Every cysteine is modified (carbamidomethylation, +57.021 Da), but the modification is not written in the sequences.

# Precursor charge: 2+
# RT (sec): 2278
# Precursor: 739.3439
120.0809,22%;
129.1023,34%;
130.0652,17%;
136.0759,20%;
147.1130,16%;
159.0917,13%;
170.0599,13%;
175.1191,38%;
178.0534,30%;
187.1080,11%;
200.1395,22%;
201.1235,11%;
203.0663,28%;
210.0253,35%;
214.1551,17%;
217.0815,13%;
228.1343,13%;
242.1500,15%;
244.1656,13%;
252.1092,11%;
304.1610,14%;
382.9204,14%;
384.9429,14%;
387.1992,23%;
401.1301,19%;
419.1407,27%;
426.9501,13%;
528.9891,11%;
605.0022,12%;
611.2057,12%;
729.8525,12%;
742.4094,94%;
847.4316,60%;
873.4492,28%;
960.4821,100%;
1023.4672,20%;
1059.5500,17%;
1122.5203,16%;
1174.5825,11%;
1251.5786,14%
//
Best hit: SDTDVSMPLVEER
ID confidence: high
Runners-up: none found
Modifications: none | Monoisotopic mass: 1476.6766 Da | Share of listed intensity explained: 43% | Bonds covered: 8 of 12 | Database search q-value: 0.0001 | Measured neutral mass: 1476.673 Da | Residues the ladder does not order: S1-D2, P8-E11
Fragment annotation:
ion	m/z
y1	175.12
internal-VS	187.11
b2	203.07
internal-DT	217.08
y2	304.16
b4-H2O	401.13
b4	419.14
y6	742.41
y7	873.45
y8	960.48
y9	1059.55
y10	1174.58

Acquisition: The sample was prepared from Homo sapiens. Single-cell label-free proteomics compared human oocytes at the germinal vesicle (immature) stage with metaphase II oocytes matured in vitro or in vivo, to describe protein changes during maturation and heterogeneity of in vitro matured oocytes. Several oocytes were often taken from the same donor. Single oocytes lysed in RapiGest, reduced with DTT, alkylated with iodoacetamide, digested with trypsin, desalted on StageTips; label-free LC-MS/MS on a Q Exactive HF. Sample details: material: oocyte (single cell); time: germinal vesicle stage; treatment: none (immature). Proteins were subjected to digestion with trypsin. Fragmentation: HCD; instrument: Q Exactive HF.